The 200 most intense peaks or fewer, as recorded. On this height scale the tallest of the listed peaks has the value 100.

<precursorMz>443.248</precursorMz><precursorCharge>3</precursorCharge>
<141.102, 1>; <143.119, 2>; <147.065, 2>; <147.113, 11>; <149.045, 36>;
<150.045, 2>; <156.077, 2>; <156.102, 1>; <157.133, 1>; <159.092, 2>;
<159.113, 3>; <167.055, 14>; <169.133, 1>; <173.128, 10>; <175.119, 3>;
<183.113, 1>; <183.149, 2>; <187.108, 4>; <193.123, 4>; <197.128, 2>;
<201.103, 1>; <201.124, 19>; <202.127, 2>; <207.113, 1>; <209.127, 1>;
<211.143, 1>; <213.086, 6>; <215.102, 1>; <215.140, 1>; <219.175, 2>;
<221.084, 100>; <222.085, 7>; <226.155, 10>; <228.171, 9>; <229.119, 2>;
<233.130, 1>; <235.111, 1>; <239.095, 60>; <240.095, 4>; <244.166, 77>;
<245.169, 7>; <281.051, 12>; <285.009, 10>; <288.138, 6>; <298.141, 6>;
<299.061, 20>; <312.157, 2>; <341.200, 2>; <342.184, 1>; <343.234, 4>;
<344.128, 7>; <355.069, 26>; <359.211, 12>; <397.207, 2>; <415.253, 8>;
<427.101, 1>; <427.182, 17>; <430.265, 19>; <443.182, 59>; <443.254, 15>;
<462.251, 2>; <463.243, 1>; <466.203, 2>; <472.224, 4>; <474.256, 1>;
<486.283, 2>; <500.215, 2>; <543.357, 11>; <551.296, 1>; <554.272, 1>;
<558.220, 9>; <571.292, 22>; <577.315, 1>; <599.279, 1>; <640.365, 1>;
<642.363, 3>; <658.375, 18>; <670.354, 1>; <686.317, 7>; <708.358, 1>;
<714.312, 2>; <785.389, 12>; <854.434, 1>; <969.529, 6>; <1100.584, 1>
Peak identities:
mz,ion
147.113,y1
244.166,y2
343.234,y3
430.265,y4
543.357,y5
658.375,y6
969.529,y9
228.171,b2
359.211,b3
571.292,b5
670.354,b6
785.389,b7
226.155,y2-H2O
640.365,y6-H2O
211.143,b2-NH3
341.200,b3-H2O
342.184,b3-NH3
554.272,b5-NH3
642.363,a6
312.157,int PDV
344.128,int MPD
427.182,int PDVD
472.224,int KMPD
245.169,y2 isotope
Interpretation: VKMPDVDISVPK
Confidence: firm
Modifications: none
Chemical formula: C59H102N14O18S
Calculated monoisotopic mass: 1326.7217 Da
Intensity explained: 34%
Bond coverage: 9 of 11
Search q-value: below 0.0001
Protein's organism: Homo sapiens
Measured neutral mass: 1326.722 Da

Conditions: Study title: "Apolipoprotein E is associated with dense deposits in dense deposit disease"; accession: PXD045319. Sample from Homo sapiens. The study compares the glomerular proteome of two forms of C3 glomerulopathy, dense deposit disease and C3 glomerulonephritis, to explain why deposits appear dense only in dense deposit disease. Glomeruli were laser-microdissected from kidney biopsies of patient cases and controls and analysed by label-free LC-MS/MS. Conditions of this sample: material: laser-microdissected glomeruli (FFPE kidney biopsy); clinical group: C3 glomerulonephritis. The protein sample was treated with trypsin for digestion.